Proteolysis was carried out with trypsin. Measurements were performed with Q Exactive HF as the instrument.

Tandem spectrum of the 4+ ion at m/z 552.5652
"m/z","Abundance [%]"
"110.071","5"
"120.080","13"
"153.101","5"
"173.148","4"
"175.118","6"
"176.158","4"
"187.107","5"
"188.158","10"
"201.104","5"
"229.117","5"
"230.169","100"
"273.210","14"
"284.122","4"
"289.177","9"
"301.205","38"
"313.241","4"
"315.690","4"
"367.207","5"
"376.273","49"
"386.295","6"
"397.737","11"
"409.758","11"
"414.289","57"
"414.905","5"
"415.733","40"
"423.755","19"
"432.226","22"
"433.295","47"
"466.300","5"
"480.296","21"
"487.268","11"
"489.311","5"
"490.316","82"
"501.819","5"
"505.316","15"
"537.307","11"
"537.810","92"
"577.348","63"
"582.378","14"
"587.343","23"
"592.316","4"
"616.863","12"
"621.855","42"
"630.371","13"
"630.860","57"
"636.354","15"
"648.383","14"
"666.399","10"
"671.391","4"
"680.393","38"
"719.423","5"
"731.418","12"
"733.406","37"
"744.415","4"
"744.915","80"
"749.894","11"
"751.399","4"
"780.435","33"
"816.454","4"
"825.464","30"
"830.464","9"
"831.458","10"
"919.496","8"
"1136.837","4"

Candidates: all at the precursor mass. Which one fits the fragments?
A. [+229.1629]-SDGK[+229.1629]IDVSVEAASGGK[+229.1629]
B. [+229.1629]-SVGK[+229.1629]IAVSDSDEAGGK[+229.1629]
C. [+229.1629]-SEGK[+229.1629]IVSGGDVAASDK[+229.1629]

Answer A: [+229.1629]-SDGK[+229.1629]IDVSVEAASGGK[+229.1629].

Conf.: near certain
Peak identities: 187.107 internal VS | 229.117 internal ID | 230.169 cleaved tag | 289.177 y4++ | 315.690 y5-H2O++ | 376.273 y1 | 415.733 y7-H2O++ | 423.755 b4++ | 432.226 b2 | 433.295 y2 | 480.296 b5++ | 490.316 y3 | 537.810 b6++ | 577.348 y4 | 587.343 b7++ | 621.855 b8-H2O++ | 630.371 y5-H2O | 630.860 b8++ | 648.383 y5 | 671.391 b9-H2O++ | 680.393 b9++ | 719.423 y6 | 744.915 b10++ | 780.435 b11++